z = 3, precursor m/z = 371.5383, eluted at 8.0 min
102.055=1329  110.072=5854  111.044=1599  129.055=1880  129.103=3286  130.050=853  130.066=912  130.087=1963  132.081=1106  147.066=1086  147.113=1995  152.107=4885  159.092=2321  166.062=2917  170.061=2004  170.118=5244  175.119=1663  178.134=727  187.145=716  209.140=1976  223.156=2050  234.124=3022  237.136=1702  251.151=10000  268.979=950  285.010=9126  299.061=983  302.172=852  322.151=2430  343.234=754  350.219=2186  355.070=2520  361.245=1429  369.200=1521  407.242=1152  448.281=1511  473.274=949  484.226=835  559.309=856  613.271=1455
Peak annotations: 147.113 (y1+ +K); 361.245 (y2+ +K(hib)); 448.281 (y3+ +S); 251.151 (b2+ +LH); 350.219 (b3+ +V); 407.242 (b4+ +G); 129.103 (y1-H2O+); 130.087 (y1-NH3+); 343.234 (y2-H2O+); 559.309 (y4-H2O+); 223.156 (a2+); 102.055 (E immonium); 110.072 (H immonium)
Proposed sequence: LHVGEESK(hib)K (good, 90%)
Modified residues: hydroxyisobutyrylation on K8
Formula: C48H81N13O17
Precursor error: +5.1 ppm
Bonds covered: 6 of 8
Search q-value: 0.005
Protein's organism: Mus musculus
Precursor neutral mass: 1111.593 Da

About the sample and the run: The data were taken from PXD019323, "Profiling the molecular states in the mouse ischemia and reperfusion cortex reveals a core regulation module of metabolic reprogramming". Sampled organism(s): Mus musculus. The study examines how lactate accumulating during the ischemia stage of ischemic stroke affects brain injury through protein lysine lactylation. Label-free proteome and lactylproteome profiling compared mouse ischemic cortex from sham mice, mice after 6 h ischemia, and mice after 1.5 h ischemia plus 24 h reperfusion, with three replicates per group. Proteins were subjected to digestion with trypsin. MS2 spectra: HCD, acquired on Q Exactive Plus.